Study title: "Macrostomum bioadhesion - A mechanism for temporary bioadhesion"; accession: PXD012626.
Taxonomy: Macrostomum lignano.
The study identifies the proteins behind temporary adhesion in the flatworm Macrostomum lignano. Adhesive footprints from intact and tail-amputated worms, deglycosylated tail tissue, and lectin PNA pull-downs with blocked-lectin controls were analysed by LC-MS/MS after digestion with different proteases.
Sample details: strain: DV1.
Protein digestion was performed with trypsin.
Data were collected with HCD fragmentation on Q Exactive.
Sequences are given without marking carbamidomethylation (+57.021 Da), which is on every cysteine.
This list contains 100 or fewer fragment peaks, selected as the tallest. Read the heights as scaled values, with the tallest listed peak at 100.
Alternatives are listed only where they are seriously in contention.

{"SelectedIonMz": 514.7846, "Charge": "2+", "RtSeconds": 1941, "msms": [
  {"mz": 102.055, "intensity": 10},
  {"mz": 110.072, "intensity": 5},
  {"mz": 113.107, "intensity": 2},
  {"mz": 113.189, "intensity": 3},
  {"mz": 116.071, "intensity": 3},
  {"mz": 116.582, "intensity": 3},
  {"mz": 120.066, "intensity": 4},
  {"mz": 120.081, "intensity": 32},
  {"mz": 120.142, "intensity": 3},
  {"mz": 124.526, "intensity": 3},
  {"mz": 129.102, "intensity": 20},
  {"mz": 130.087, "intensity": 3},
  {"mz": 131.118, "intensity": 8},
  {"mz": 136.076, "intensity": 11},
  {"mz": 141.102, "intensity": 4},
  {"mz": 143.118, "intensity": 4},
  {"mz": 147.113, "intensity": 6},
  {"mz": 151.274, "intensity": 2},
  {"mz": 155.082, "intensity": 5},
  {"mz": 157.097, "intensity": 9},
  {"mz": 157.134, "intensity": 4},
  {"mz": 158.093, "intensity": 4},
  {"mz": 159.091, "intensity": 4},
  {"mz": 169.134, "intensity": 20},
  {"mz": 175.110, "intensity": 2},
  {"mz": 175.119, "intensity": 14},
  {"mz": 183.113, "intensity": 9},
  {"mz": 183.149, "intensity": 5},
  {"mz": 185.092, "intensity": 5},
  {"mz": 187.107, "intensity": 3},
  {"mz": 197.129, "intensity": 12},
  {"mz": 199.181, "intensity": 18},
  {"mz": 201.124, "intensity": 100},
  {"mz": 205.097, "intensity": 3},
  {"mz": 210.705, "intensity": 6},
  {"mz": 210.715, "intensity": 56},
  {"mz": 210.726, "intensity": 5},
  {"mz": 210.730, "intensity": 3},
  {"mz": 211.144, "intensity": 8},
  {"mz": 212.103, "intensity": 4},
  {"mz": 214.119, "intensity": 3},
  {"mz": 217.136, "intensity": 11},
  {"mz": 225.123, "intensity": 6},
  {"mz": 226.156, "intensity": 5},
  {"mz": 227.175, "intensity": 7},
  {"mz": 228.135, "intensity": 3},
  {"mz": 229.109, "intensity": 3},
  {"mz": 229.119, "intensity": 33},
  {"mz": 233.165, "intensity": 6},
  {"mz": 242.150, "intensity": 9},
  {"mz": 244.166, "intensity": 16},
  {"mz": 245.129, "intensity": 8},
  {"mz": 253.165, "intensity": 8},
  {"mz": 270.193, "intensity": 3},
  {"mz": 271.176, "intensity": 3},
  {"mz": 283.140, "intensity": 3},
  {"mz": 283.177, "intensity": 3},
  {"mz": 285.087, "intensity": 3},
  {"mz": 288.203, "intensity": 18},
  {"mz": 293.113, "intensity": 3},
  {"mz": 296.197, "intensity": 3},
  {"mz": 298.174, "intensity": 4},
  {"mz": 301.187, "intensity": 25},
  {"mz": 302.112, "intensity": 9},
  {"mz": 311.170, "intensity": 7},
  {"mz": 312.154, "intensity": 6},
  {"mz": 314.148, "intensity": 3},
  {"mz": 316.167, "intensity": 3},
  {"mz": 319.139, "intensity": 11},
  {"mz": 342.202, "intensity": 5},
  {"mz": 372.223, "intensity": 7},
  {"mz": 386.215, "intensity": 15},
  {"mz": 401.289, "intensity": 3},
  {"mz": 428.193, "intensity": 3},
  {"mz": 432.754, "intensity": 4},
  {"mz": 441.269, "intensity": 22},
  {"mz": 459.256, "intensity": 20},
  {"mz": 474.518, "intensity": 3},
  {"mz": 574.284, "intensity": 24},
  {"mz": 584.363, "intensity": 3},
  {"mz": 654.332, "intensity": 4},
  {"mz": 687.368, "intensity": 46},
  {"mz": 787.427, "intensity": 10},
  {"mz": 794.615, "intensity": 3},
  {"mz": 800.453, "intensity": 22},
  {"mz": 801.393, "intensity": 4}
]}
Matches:
* DLIIDSAGPK (prob. 0.99)
PTMs: none; Elemental formula: C45H77N11O16; Monoisotopic mass: 1027.5550 Da; Explained intensity: 39%; Bonds covered: 8 of 9; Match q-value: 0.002; Specificity: one end was not made by the enzyme
What each peak is:
y1-H2O+: 129.102
y1-NH3+: 130.087
y1+: 147.113
a2+: 201.124
y2-H2O+: 226.156
b2+: 229.119
y2+: 244.166
y3-H2O+: 283.177
y3+: 301.187
b3+: 342.202
y4+: 372.223
y5+: 459.256
y6+: 574.284
y7+: 687.368
y8+: 800.453